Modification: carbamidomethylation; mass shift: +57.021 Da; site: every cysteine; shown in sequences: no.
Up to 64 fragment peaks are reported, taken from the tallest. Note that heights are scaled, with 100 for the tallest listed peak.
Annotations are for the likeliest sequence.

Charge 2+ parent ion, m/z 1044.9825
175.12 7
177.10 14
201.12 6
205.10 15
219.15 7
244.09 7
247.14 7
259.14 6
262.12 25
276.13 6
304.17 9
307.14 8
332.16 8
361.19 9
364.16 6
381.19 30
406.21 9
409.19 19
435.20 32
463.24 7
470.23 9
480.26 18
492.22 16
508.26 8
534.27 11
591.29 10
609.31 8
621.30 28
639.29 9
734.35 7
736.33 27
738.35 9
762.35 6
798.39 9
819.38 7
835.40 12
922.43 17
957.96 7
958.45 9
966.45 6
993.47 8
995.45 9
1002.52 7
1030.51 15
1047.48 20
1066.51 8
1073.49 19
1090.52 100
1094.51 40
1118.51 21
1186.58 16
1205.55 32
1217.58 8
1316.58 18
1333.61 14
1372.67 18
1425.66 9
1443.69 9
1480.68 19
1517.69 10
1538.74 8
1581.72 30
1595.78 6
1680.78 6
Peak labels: a2 177.10, int. VT 201.12, b2 205.10, int. FV-CO 219.15, int. QD 244.09, int. FV 247.14, b3 262.12, int. FQ 276.13, int. GFV 304.17, a4 381.19, b4 409.19, y3 435.20, int. PASVD 470.23, a5 480.26, b5 508.26, y4 534.27, b6-H2O 591.29, b6 609.31, y5 621.30, y6 736.33, b7-H2O 738.35, y7 835.40, y8 922.43, y9 993.47, y10-NH3 1073.49, y10 1090.52, y11 1205.55, y12-NH3 1316.58, y12 1333.61, y13 1480.68, y14 1581.72, y15 1680.78
Peptide: GFGFVTFQDPASVDSVCQK, probability 0.90
Theoretical neutral mass: 2087.9622 Da | Error: -5.6 ppm | Explained intensity: 63% | Bonds covered: 15 of 18 | Precursor neutral mass: 2087.950 Da

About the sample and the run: The specimen is from Pocillopora acuta. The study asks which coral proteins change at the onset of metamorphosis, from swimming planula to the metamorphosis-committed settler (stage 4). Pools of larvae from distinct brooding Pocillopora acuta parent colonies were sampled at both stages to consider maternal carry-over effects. Sample details: material: whole larvae (pool of 10); time: planula larva. Enzyme: trypsin. Spectra were acquired by HCD fragmentation; the instrument was Q Exactive HF.